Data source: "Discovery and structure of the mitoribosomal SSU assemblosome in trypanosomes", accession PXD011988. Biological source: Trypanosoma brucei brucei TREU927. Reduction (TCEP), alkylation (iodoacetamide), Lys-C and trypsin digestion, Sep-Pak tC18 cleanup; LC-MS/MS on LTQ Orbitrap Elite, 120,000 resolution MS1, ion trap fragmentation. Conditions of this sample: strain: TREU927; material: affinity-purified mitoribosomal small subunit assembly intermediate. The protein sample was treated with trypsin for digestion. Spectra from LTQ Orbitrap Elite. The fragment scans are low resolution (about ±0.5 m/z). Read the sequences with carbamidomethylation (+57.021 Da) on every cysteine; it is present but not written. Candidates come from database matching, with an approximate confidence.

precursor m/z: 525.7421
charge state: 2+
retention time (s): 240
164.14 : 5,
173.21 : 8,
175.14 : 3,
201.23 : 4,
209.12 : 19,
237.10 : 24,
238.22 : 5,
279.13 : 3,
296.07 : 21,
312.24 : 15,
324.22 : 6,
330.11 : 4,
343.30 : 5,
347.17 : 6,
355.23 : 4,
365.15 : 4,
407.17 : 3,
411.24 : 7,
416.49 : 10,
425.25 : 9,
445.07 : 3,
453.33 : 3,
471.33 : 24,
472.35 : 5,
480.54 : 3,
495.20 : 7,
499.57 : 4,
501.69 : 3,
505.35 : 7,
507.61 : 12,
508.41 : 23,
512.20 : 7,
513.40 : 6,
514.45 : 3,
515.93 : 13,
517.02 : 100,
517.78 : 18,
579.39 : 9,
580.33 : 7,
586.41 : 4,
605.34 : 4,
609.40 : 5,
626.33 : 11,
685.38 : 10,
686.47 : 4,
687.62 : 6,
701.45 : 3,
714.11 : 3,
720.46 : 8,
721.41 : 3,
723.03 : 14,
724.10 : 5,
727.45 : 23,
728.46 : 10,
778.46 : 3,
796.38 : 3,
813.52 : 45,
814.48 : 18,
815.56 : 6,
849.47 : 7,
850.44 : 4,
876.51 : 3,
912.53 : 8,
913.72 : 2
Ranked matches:
#1 CYTNTVHR (prob. 99%)
Calculated monoisotopic mass: 1049.4713 Da; Protein match: Uncharacterized protein (Tb10.61.0430, Q387S8); Residues: 143-150; Taxon: Trypanosoma brucei
Ion assignments: precursor-H2O++ at 517.02; y6 at 727.45; a2 at 296.07; y2 at 312.24; y5 at 626.33; y6 M+1 at 728.46; b3 at 425.25; y3 at 411.24; b2 at 324.22; y5-NH3 at 609.40; b3-H2O at 407.17; b7 at 876.51; y1 at 175.14